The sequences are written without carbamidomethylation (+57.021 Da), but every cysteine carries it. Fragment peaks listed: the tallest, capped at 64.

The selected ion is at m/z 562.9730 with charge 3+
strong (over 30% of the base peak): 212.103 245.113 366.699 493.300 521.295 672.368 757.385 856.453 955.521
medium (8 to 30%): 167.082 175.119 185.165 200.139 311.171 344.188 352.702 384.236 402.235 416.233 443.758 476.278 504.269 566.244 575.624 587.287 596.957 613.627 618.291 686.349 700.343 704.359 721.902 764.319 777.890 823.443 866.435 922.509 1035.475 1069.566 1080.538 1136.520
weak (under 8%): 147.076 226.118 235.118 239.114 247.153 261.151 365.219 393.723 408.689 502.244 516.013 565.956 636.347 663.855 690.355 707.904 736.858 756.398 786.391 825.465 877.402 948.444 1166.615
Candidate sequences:
- RLNHPNVVAARDVPE (confidence 0.99)
PTMs: none | Chemical formula: C72H119N25O22 | Theoretical neutral mass: 1685.8962 Da | Precursor error: +0.6 ppm | Bonds covered: 9 of 14 | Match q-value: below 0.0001 | Source protein: Inhibitor of nuclear factor kappa-B kinase subunit beta (Ikbkb, O88351) | Position in protein: 67-81 | Neutral mass: 1685.897 Da
Annotated peaks: 521.30: b4, 757.39: y7, 493.30: a4, 856.45: y8, 366.70: b6^2, 245.11: y2, 672.37: b12^2, 955.52: y9, 212.10: PN internal, 416.23: b7^2, 1069.57: y10, 504.27: b4-NH3, 311.17: PNV internal, 384.24: b3, 686.35: y6, 721.90: b13^2, 261.15: b4^2, 663.86: b12-NH3^2, 235.12: HP internal, 1166.62: y11

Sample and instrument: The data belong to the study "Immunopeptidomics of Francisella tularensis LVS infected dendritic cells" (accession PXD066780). The peptides under study were measured in the absence of a protease digestion step. Note that the instrument was Q Exactive.